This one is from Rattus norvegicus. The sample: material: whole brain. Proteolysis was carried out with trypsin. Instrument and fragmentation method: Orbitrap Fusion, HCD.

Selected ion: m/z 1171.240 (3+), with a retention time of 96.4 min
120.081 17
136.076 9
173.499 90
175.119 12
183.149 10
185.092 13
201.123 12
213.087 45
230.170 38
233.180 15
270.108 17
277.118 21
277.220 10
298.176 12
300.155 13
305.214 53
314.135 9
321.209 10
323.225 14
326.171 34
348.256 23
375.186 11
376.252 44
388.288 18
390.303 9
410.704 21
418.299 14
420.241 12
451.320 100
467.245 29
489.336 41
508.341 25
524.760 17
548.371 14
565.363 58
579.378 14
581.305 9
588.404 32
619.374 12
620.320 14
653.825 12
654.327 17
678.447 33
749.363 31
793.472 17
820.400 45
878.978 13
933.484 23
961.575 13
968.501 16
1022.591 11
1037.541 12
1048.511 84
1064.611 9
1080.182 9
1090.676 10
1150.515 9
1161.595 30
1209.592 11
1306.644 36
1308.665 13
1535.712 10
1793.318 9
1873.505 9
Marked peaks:
mz,ion
451.320,y1 +K[TMTpro]
508.341,y2 +G
565.363,y3 +G
678.447,y4 +L
793.472,y5 +D
1037.541,y7 +DE
1209.592,y9 +GD
1306.644,y10 +P
653.825,y10^2
1535.712,y13 +GGD
420.241,b1 +[TMTpro]-D
620.320,b3 +AE
749.363,b4 +E
820.400,b5 +A
933.484,b6 +L
1048.511,b7 +D
1161.595,b8 +I
1308.665,b9 +F
185.092,int PD-28
213.087,int PD
270.108,int GDP
277.118,int FE
300.155,int ALD
314.135,int TPD
326.171,int PDL
120.081,Imm-F
305.214,tag ion
654.327,y10^2 isotope
Leading candidate: [TMTpro]-DAEEALDIFETPDLIGGDPGDDEDLGGK[TMTpro]
Chance of being right: 99%
Modifications: a TMTpro tag on the N-terminus and a TMTpro tag on K28
Chemical formula: C139[13C]14H237N31[15N]4O58
Calculated mass: 3510.7023 Da
Intensity explained: 56%
From protein: Voltage-gated potassium channel KCNC2 (Kcnc2, P22462)
Taxon: Rattus norvegicus
Order taken from the database: A2-E3, E10-I15, G16-D18, G20-D21, D22-E23